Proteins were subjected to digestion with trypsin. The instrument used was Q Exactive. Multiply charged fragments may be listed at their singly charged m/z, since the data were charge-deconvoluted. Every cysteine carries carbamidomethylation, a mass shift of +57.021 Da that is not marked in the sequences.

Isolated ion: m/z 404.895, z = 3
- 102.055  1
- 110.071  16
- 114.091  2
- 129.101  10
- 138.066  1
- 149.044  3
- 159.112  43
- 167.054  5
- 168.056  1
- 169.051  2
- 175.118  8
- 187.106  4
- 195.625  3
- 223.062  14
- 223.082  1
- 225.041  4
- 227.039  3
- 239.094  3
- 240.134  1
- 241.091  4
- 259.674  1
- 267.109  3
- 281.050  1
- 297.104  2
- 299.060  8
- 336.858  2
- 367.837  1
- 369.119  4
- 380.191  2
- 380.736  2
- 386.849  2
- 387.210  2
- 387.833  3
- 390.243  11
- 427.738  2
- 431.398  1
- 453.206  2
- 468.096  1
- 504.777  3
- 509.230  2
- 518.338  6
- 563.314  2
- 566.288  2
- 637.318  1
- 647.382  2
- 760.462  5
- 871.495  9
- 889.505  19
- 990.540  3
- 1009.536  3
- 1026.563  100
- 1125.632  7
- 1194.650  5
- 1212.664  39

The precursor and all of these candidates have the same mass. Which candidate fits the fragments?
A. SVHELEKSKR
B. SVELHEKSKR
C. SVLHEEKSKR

A.

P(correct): 99%
Ions assigned: {"102.06": "imm(E)", "110.07": "imm(H)", "159.11": "a(2)+", "175.12": "y(1)+", "187.11": "b(2)+", "195.63": "y(3)++", "259.67": "y(4)++", "267.11": "int(HE)", "380.19": "int(HEL)", "380.74": "y(6)++", "390.24": "y(3)+", "453.21": "b(4)+", "504.78": "y(8)-H2O++", "509.23": "int(HELE)", "518.34": "y(4)+", "563.31": "y(9)++", "566.29": "b(5)+", "647.38": "y(5)+", "760.46": "y(6)+", "871.50": "y(7)-H2O+", "889.51": "y(7)+", "1009.54": "y(8)-NH3+", "1026.56": "y(8)+", "1125.63": "y(9)+", "1212.66": "p+"}